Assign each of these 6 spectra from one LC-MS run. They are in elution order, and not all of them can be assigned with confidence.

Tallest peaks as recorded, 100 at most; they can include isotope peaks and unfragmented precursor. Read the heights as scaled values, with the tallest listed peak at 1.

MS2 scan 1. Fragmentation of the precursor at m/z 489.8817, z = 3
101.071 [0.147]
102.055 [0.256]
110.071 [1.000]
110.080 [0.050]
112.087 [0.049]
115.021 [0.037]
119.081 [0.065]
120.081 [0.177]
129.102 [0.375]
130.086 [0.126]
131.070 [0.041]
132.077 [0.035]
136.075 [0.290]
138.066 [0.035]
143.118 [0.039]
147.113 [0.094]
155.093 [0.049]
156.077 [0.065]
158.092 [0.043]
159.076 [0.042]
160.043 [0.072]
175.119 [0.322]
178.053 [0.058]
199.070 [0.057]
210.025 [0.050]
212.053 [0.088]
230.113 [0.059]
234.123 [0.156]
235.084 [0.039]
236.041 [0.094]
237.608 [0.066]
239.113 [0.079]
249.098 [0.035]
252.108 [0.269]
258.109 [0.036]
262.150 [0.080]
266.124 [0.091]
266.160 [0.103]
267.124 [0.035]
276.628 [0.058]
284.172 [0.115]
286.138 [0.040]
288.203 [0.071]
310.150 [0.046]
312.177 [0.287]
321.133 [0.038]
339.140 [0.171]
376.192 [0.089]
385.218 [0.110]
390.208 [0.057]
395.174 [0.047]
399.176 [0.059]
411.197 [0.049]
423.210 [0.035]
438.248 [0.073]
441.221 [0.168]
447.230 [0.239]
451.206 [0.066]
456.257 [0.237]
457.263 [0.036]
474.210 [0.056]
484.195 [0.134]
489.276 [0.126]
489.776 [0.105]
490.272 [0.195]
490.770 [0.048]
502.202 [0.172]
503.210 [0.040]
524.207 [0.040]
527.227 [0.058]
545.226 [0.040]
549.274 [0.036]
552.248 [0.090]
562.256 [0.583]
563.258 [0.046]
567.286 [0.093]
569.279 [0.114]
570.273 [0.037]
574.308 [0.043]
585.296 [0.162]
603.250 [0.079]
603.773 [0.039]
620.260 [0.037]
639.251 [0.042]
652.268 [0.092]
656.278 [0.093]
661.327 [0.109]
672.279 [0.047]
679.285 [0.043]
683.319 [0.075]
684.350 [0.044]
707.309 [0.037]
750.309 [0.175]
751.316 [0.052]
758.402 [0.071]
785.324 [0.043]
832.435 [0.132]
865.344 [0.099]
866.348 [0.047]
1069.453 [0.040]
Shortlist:
1. NFHQEENQEHR: 0.99
Bonds covered: 9 of 10
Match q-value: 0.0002
Protein's organism: Mus musculus
Observed mass: 1466.623 Da
Order taken from the database: N1-F2
Annotated peaks: 110.071 -> immonium H | 175.119 -> y1 | 312.177 -> y2 | 102.055 -> immonium E | 120.081 -> immonium F | 441.221 -> y3 | 234.123 -> a2 | 101.071 -> immonium Q | 569.279 -> y4 | 656.278 -> b5 | 552.248 -> y4-NH3 | 683.319 -> y5 | 399.176 -> b3 | 276.628 -> y4-NH3++ | 527.227 -> b4 | 112.087 -> immonium R-NH3 | 785.324 -> b6 | 158.092 -> y1-NH3 | 639.251 -> b5-NH3 | 524.207 -> internal HQEE | 1069.453 -> y8 | 603.773 -> y9++ | 423.210 -> y3-H2O

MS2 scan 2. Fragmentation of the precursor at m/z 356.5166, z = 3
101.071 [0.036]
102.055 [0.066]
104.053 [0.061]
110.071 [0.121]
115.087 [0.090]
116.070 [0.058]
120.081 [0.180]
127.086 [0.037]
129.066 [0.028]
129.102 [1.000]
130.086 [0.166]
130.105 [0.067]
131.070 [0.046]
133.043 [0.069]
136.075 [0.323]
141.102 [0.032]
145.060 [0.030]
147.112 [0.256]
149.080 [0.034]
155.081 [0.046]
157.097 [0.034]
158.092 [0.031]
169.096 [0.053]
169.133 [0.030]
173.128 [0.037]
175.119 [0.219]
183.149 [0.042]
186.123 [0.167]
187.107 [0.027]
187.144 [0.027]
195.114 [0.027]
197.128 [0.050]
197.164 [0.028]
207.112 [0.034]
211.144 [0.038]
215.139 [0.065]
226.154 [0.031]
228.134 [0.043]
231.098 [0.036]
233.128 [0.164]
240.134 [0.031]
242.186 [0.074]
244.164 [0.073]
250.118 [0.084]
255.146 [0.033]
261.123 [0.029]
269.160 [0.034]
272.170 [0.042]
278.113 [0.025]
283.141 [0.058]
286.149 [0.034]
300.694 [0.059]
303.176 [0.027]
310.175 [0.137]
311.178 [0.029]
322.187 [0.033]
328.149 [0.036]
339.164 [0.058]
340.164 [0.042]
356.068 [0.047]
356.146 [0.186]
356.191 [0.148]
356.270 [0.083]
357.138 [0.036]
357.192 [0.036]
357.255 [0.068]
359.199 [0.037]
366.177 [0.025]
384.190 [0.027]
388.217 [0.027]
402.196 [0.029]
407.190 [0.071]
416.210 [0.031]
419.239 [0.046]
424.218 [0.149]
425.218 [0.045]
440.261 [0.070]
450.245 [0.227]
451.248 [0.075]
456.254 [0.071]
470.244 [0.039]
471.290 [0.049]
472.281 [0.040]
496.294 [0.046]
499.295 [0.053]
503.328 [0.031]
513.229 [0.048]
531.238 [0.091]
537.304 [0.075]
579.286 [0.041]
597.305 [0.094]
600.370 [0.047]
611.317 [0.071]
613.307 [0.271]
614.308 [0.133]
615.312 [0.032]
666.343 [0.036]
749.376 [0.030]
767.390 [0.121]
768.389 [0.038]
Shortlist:
1. KASEDYLNK: 0.70
2. KASEDLYNK: 0.05
3. something unlisted: 0.25
Observed mass: 1066.528 Da
Annotated peaks for the leading candidate: 129.102 -> y1-H2O | 136.075 -> immonium Y | 147.112 -> y1 | 130.086 -> y1-NH3 | 531.238 -> b5 | 537.304 -> y4 | 130.105 -> y1-H2O 13C | 102.055 -> immonium E | 513.229 -> b5-H2O | 269.160 -> y4++ | 416.210 -> b4 | 388.217 -> a4

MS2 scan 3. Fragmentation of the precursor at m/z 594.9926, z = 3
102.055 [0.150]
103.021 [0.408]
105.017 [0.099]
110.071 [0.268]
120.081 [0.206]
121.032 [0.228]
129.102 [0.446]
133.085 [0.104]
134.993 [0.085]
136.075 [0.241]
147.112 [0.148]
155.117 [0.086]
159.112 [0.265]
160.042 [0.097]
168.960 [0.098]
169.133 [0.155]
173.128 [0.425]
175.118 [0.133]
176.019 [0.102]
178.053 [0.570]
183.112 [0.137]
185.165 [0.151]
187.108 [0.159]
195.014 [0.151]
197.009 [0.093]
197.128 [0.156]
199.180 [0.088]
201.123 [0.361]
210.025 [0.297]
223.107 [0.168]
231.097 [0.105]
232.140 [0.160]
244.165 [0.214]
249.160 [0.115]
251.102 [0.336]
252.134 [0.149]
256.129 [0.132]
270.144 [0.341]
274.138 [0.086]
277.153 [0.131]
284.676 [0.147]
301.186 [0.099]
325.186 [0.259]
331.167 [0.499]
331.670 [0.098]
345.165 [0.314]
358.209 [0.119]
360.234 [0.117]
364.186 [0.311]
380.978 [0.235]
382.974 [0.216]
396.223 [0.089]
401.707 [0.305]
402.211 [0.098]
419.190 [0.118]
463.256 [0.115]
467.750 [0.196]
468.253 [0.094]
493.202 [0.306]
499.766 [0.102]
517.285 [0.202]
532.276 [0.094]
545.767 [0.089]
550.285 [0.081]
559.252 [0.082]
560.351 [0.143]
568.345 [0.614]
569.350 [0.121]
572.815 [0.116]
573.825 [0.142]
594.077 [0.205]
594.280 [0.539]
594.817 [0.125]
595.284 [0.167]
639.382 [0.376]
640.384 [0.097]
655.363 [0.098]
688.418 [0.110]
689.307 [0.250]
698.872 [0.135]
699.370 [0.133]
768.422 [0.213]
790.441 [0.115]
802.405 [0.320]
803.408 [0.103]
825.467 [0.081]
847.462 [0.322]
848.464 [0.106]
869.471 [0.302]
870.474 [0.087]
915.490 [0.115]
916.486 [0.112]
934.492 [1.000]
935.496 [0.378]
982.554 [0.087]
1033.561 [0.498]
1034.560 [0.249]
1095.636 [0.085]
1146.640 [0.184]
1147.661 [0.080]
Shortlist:
1. LSSVSYLVSGTESIKGR: 0.99
Bonds covered: 12 of 16
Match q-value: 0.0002
Protein's organism: Mus musculus
Observed mass: 1781.956 Da
Order taken from the database: L1-S2, S3-V4, T11-E12, S13-I14
Annotated peaks: 934.492 -> y9 | 1033.561 -> y10 | 173.128 -> a2 | 935.496 -> y9 13C | 201.123 -> b2 | 270.144 -> b3-H2O | 847.462 -> y8 | 364.186 -> internal SYL | 1034.560 -> y10 13C | 136.075 -> immonium Y | 517.285 -> y10++ | 467.750 -> y9++ | 1146.640 -> y11 | 232.140 -> y2 | 102.055 -> immonium E | 560.351 -> y5 | 573.825 -> y11++ | 183.112 -> b2-H2O | 698.872 -> y13++ | 175.118 -> y1 | 699.370 -> y13++ 13C | 256.129 -> internal SSV-H2O | 360.234 -> y3 | 463.256 -> internal VSYL | 790.441 -> y7 | 848.464 -> y8 13C | 655.363 -> y12++ | 468.253 -> y9++ 13C | 274.138 -> internal SSV

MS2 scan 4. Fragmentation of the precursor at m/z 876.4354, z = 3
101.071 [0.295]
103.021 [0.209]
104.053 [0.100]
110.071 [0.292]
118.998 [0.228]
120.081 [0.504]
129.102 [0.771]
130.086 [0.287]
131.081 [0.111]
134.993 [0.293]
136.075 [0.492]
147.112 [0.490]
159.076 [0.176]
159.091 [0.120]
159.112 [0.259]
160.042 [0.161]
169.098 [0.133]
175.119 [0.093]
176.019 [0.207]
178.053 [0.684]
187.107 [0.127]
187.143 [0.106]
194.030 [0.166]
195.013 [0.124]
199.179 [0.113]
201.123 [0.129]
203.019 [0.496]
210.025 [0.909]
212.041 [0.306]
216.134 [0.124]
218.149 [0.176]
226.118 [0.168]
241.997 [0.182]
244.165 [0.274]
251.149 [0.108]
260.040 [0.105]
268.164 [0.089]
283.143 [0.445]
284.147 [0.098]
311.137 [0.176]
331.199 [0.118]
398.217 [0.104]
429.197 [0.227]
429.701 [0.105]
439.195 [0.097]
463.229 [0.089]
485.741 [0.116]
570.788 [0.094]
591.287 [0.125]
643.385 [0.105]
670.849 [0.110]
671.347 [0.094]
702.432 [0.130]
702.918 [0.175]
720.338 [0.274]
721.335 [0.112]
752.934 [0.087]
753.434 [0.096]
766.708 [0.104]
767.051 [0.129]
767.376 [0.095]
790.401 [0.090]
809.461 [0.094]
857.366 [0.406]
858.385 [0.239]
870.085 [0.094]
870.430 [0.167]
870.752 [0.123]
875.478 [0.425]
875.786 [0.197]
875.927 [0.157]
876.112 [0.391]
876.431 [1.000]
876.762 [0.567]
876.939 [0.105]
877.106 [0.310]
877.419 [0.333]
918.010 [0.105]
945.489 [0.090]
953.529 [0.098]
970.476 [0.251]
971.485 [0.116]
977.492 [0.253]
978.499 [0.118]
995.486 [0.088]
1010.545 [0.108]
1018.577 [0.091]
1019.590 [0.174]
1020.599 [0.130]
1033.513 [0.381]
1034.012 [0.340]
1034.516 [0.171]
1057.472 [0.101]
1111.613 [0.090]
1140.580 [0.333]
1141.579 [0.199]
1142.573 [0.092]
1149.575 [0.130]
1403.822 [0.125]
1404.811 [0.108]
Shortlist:
1. SASTSKPEFEFSRLDFPELQSPK: 0.90
Bonds covered: 5 of 22
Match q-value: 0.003
Protein's organism: Mus musculus
Observed mass: 2626.284 Da
Order taken from the database: S1-A2, S3-K6, P7-Q20
Annotated peaks: 876.431 -> precursor+++ | 129.102 -> y1-H2O | 876.762 -> precursor+++ 13C | 120.081 -> immonium F | 147.112 -> y1 | 1033.513 -> y17++ | 1034.012 -> y17++ 13C | 101.071 -> immonium Q | 130.086 -> y1-NH3 | 244.165 -> y2 | 159.076 -> b2 | 1034.516 -> y17++ 13C2 | 870.430 -> precursor-H2O+++ | 870.752 -> precursor-NH3+++ | 331.199 -> y3 | 131.081 -> a2

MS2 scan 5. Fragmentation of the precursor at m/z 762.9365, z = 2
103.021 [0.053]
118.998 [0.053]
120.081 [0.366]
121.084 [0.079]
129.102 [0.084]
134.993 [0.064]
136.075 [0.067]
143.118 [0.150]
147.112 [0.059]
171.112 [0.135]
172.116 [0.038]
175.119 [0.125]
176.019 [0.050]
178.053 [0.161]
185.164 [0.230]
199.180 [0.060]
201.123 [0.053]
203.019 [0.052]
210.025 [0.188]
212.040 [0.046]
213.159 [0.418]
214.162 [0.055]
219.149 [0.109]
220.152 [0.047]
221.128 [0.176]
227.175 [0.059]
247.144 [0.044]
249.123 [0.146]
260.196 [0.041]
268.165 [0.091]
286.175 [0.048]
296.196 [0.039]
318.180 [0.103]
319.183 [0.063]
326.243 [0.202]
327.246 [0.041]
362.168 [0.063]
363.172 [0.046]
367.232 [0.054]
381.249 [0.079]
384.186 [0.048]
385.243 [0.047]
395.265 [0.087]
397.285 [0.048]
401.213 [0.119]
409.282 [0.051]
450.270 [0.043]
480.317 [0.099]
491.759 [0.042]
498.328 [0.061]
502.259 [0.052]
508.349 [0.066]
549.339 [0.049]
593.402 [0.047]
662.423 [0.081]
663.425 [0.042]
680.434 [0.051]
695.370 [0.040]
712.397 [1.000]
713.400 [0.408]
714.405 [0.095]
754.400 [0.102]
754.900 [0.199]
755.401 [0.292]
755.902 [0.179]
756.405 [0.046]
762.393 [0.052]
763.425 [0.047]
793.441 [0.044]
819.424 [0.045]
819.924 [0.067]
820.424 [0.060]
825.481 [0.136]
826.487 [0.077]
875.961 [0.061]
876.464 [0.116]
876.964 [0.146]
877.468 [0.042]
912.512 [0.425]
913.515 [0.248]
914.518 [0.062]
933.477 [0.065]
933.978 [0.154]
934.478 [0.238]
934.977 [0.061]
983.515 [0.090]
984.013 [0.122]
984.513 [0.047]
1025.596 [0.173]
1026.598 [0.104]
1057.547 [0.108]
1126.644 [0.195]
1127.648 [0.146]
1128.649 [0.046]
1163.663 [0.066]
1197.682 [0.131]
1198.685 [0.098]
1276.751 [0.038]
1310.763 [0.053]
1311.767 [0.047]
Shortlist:
1. TFLGSLIFEKEIK: 0.90
Bonds covered: 5 of 12
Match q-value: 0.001
Protein's organism: Mus musculus
Observed mass: 1523.858 Da
Order taken from the database: T1-F2, G4-I7, F8-E11
Annotated peaks: 120.081 -> immonium F | 221.128 -> a2 | 249.123 -> b2 | 401.213 -> b4-H2O | 129.102 -> y1-H2O | 121.084 -> immonium F 13C | 1163.663 -> y10 | 147.112 -> y1 | 793.441 -> y6 | 260.196 -> y2 | 1276.751 -> y11
Further peaks fit a co-eluting peptide: VLLATLSIPITPER (2+), giving 175.119 -> y1 | 213.159 -> b2 | 326.243 -> b3 | 498.328 -> b5 | 502.259 -> y4 | 712.397 -> y6 | 825.481 -> y7 | 912.512 -> y8 | 1025.596 -> y9 | 1126.644 -> y10 | 1197.682 -> y11 | 1310.763 -> y12

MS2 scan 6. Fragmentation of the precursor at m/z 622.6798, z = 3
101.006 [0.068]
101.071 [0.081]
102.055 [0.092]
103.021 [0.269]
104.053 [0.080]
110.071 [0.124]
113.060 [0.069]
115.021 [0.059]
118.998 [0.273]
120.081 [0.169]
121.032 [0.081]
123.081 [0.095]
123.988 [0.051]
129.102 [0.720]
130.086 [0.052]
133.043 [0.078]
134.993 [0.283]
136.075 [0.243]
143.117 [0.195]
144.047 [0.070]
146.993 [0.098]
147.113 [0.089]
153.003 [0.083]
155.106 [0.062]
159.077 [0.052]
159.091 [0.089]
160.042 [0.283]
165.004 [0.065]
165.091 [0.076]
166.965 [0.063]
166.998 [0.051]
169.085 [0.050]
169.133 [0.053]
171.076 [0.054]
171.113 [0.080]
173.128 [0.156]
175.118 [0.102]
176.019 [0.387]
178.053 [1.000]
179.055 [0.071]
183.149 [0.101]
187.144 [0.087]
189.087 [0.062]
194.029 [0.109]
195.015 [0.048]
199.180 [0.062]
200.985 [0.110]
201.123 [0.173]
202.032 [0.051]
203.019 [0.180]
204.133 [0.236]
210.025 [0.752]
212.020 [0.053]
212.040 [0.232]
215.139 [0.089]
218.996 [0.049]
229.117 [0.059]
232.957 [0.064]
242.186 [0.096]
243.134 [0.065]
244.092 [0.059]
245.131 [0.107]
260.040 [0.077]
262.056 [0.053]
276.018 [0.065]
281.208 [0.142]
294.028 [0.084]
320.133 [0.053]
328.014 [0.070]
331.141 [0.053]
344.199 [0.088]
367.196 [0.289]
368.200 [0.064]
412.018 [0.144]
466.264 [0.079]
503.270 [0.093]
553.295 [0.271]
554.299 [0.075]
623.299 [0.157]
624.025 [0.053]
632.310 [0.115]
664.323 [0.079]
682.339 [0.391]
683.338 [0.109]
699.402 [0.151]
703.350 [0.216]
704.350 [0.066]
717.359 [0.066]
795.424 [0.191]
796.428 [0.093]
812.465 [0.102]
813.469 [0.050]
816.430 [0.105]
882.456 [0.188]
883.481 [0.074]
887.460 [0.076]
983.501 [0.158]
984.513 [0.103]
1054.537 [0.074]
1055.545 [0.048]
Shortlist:
1. LKTLQDLATSLESVYGK: 0.99
Bonds covered: 12 of 16
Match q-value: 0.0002
Protein's organism: Mus musculus
Observed mass: 1865.018 Da
Order taken from the database: L1-K2, T3-D6
Annotated peaks: 129.102 -> y1-H2O | 682.339 -> y6 | 367.196 -> y3 | 553.295 -> y5 | 136.075 -> immonium Y | 204.133 -> y2 | 795.424 -> y7 | 882.456 -> y8 | 983.501 -> y9 | 699.402 -> b6 | 683.338 -> y6 13C | 984.513 -> y9 13C | 242.186 -> b2 | 796.428 -> y7 13C | 102.055 -> immonium E | 147.113 -> y1 | 101.071 -> immonium Q | 466.264 -> y4 | 664.323 -> y6-H2O | 554.299 -> y5 13C | 1054.537 -> y10 | 368.200 -> y3 13C | 130.086 -> y1-NH3 | 1055.545 -> y10 13C

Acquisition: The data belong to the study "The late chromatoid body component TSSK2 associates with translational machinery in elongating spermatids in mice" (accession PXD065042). The material is from Mus musculus. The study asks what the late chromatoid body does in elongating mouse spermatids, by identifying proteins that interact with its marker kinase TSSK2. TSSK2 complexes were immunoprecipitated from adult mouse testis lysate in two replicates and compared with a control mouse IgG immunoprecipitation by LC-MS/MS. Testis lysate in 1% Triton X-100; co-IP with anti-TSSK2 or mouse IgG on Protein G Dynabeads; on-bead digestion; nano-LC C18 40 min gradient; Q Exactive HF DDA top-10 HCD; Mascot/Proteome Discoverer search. Experimental condition: strain: C57BL/6; material: testis lysate; treatment: anti-TSSK2 immunoprecipitation; extract: co-immunoprecipitation on Protein G beads. enzyme=trypsin. Acquired on Q Exactive HF with HCD.